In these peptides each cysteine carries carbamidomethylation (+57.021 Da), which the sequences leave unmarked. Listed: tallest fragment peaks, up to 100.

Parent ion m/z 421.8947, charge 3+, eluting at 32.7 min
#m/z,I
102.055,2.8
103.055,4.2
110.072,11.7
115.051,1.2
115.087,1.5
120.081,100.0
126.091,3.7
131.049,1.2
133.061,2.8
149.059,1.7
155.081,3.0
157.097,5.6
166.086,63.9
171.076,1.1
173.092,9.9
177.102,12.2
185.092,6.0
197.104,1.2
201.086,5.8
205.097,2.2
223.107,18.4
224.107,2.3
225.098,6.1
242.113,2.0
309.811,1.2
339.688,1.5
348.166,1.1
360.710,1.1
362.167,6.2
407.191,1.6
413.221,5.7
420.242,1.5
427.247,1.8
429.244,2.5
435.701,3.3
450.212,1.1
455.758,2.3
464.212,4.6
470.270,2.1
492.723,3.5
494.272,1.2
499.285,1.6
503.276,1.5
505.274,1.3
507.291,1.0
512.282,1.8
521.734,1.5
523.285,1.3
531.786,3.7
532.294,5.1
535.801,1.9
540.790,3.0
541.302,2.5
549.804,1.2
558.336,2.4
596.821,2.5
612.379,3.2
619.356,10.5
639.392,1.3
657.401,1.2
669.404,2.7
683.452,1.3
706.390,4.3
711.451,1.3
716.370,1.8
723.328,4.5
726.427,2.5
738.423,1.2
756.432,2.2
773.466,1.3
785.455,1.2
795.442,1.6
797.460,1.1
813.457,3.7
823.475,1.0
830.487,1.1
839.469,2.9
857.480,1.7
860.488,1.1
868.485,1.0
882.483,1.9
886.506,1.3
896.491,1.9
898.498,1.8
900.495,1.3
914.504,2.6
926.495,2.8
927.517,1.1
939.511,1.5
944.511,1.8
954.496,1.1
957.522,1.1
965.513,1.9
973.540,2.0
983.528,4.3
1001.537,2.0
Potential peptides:
  AELRAKSTPSGF 0.99
PTMs: none
Molecular formula: C55H90N16O18
Error: +0.3 ppm
Intensity explained: 59%
Cleavages seen: 9 of 11
Precursor neutral mass: 1262.662 Da
Stretches of unproven order: L3-R4, P9-S10
Peak annotations:
mz,ion
102.055,imm E
120.081,imm F
157.097,int. PS-CO
166.086,y1
173.092,a2
185.092,int. PS
201.086,b2
205.097,y2-H2O
223.107,y2
242.113,int. PSG
407.191,y4
420.242,b8-H2O++
429.244,b8++
470.270,b4
512.282,b10-H2O++
523.285,y10-H2O++
532.294,y10++
540.790,b11-H2O++
541.302,b5
549.804,b11++
596.821,y11++
669.404,b6
738.423,b7-H2O
756.432,b7
839.469,b8-H2O
857.480,b8

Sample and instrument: The sample comes from Homo sapiens. Sarkosyl-insoluble filaments, HFIP disassembly, urea, reduction/alkylation, chymotrypsin digestion, STAGE-tip fractionation (5-60% MeCN), nanoLC C18, Q Exactive Plus, DDA top15. Sample details: material: prefrontal cortex, sarkosyl-insoluble filament extract; clinical group: FTLD-TDP type C; extract: sarkosyl-insoluble, chymotrypsin digest; fraction: 3. The proteins were cleaved with chymotrypsin. Note that the data were acquired on Q Exactive Plus with HCD fragmentation.